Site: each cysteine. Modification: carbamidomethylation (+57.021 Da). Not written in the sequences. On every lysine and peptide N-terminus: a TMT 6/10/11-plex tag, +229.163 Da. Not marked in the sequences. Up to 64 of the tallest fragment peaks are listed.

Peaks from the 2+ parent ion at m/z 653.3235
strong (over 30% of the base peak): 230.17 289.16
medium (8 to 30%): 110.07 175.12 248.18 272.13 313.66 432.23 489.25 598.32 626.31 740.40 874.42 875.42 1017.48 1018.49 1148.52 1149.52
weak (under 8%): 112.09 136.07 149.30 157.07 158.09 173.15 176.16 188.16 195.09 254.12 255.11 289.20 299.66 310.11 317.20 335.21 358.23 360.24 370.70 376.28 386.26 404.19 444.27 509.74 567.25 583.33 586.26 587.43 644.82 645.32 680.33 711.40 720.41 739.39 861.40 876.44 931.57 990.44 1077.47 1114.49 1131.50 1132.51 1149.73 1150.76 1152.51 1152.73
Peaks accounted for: y1+ +R 175.12; y2+ +N 289.16; y3+ +D 404.19; y4+ +Y 567.25; y5+ +I 680.33; y7+ +GH 874.42; b1+ +S 317.20; b2+ +N[+0.9840] 432.23; b3+ +G 489.25; b4+ +H 626.31; b4++ 313.66; b5+ +I 739.39; b7+ +YD 1017.48; y1-NH3+ 158.09; y2-NH3+ 272.13; b8-NH3+ 1114.49; a4+ 598.32; a5+ 711.40; int. GH 195.09; int. N[+0.9840]GH 310.11; immonium H 110.07; immonium R-NH3 112.09; immonium Y 136.07; intact tag 230.17
Putative peptide: SN[+0.9840]GHIYDNR 99%
Modifications: deamidation on N2 | Calculated mass: 1304.6312 Da | Precursor mass error: +0.9 ppm | Precursor neutral mass: 1304.632 Da | Order not shown by the fragments: none

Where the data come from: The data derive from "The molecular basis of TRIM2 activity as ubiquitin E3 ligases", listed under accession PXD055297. The study's record names Homo sapiens and Mus musculus. Experimental condition: method: TMT isobaric labelling, high pH reversed-phase fractionation, nanoLC-MS/MS DDA; fraction: fraction 3. The enzyme used for digestion was trypsin. Fragmentation was done with HCD.